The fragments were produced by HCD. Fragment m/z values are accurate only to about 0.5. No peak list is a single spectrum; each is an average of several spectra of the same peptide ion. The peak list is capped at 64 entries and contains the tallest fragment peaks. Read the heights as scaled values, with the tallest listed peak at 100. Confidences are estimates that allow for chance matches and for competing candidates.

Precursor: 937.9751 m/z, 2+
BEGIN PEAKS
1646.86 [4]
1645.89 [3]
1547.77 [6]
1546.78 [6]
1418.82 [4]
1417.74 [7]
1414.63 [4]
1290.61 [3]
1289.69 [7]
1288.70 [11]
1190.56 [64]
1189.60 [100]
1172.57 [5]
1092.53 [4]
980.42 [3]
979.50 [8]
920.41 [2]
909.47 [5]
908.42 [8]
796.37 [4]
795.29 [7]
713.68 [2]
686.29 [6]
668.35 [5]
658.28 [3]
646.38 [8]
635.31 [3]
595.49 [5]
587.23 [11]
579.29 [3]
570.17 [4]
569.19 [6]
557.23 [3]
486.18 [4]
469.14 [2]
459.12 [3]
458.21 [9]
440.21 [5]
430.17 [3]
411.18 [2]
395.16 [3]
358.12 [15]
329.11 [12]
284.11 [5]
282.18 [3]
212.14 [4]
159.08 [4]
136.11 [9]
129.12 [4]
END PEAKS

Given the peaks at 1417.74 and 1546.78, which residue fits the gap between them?
A gap of 129.04 fits glutamate (E), residue mass 129.04.

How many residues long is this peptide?
16 residues.

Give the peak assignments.
635.31,y5
795.29,y6 +C[Carbamidomethyl]
908.42,y7 +L
979.50,y8 +A
1092.53,y9 +L
1189.60,y10 +P
595.49,y10++
1288.70,y11 +V
1417.74,y12 +E
1546.78,y13 +E
1645.89,y14 +V
329.11,b3 +TQV
458.21,b4 +E
587.23,b5 +E
686.29,b6 +V
1172.57,y10-NH3
212.14,b2-H2O
440.21,b4-H2O
569.19,b5-H2O
668.35,b6-H2O
430.17,a4
658.28,a6
459.12,b4 13C
796.37,y6 13C
909.47,y7 13C
980.42,y8 13C
1190.56,y10 13C
1289.69,y11 13C
1418.82,y12 13C
1547.77,y13 13C

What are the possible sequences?
1) TQVEEVPLALC[Carbamidomethyl]QFQGR (prob. 99%)

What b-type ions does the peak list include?
b3, b4, b5 and b6.

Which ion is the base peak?
At m/z 1189.60: y10, corresponding to the last 10 residues (PLALCQFQGR), charge 1+.

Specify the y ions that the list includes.
y5, y6, y7, y8, y9, y10, y11, y12, y13 and y14.